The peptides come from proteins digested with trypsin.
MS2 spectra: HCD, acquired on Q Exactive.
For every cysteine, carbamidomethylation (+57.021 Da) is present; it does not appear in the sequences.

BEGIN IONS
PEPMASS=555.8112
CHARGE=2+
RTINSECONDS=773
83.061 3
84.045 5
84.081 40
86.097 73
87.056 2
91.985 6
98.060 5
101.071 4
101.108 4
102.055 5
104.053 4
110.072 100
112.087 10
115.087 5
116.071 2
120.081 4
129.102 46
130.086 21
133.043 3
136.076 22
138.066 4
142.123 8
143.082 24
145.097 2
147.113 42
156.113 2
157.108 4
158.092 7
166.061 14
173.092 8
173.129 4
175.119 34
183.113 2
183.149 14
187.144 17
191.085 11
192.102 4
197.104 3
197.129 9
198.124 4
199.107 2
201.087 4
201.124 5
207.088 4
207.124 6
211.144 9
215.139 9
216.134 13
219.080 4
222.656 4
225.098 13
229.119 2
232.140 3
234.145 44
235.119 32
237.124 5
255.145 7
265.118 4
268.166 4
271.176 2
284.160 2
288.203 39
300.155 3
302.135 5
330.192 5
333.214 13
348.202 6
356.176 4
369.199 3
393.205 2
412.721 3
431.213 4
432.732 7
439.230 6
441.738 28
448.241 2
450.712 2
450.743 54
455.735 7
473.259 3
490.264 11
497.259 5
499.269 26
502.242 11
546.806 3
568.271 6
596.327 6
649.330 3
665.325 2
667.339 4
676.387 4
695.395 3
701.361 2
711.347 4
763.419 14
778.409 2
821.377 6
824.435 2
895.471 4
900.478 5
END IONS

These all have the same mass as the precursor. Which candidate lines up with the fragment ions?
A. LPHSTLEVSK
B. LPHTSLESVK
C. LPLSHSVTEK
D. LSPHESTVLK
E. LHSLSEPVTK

Answer: A

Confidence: secure, 99%
Peak assignments: 147.113 y1; 234.145 y2; 333.214 y3; 676.387 y6; 763.419 y7; 900.478 y8; 450.743 y8++; 499.269 y9++; 211.144 b2; 348.202 b3; 778.409 b7; 129.102 y1-H2O; 130.086 y1-NH3; 216.134 y2-H2O; 441.738 y8-H2O++; 490.264 y9-H2O++; 330.192 b3-H2O; 183.149 a2; 546.806 p-H2O++; 197.104 internal-HS-CO; 201.124 internal-EV-CO; 207.088 internal-HS-H2O; 207.124 internal-PH-CO; 225.098 internal-HS; 229.119 internal-EV; 235.119 internal-PH; 431.213 internal-STLE; 439.230 internal-HSTL; 665.325 internal-PHSTLE; 84.045 imm E-H2O; 84.081 imm K-NH3; 86.097 imm L/I; 101.108 imm K; 102.055 imm E; 110.072 imm H
Another precursor seems to contribute: ITAEVVQHGR (2+), giving 175.119 y1; 215.139 b2; 232.140 y2; 369.199 y3; 497.259 y4; 596.327 y5; 695.395 y6; 824.435 y7; 895.471 y8